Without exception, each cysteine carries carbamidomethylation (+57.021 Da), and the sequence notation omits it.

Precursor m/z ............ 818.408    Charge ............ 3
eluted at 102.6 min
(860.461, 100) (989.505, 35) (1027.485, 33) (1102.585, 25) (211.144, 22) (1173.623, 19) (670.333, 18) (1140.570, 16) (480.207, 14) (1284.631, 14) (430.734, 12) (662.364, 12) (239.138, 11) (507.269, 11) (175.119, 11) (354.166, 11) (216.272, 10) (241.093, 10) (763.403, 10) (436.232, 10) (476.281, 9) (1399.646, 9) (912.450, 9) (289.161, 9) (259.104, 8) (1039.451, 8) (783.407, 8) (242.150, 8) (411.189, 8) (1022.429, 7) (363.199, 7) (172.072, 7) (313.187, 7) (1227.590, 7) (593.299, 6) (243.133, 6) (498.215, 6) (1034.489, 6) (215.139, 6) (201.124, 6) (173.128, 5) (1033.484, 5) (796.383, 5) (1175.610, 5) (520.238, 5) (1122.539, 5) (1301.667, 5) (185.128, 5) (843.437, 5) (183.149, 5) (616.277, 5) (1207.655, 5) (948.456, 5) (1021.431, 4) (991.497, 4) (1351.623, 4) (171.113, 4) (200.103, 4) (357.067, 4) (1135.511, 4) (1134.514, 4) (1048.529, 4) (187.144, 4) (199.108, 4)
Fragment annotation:
m/z 175.119: y1
m/z 363.199: y3
m/z 476.281: y4
m/z 662.364: y5
m/z 763.403: y6
m/z 860.461: y7
m/z 430.734: y7^2+
m/z 989.505: y8
m/z 1102.585: y9
m/z 1173.623: y10
m/z 172.072: b2
m/z 259.104: b3
m/z 1039.451: b10
m/z 1351.623: b13
m/z 843.437: y7-NH3
m/z 241.093: b3-H2O
m/z 616.277: b6-NH3
m/z 1021.431: b10-H2O
m/z 1022.429: b10-NH3
m/z 1134.514: b11-H2O
m/z 1135.511: b11-NH3
m/z 171.113: int(PT-CO)
m/z 173.128: int(SI-CO)
m/z 185.128: int(AL)
m/z 187.144: int(LT-CO)
m/z 199.108: int(PT)
m/z 200.103: int(QA)
m/z 201.124: int(SI)
m/z 215.139: int(LT)
m/z 242.150: int(LQ)
m/z 243.133: int(LE)
m/z 313.187: int(ALQ)
Sequence: GNSINFGDYALQALEPTWLTSR (near certain)
Modifications: none
Molecular formula: C110H165N29O35
Monoisotopic mass: 2452.2023 Da
Share of listed intensity explained: 55%
Cleavages seen: 12 of 21
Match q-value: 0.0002
Organism: Ectocarpus siliculosus
Observed mass: 2452.202 Da
Order taken from the database: G1-N2, I4-A10, L11-Q12, T20-S21

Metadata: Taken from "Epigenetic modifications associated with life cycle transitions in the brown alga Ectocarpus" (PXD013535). Source species: Ectocarpus siliculosus. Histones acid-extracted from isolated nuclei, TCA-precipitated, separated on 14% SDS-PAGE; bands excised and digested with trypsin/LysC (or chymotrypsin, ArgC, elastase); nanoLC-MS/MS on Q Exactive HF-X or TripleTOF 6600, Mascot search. Sample conditions: strain: Ec32; material: histones from isolated nuclei; extract: acid-extracted histones, SDS-PAGE gel band, protease digest. enzyme=trypsin. Instrument used: Q Exactive HF-X. Fragmentation used: HCD.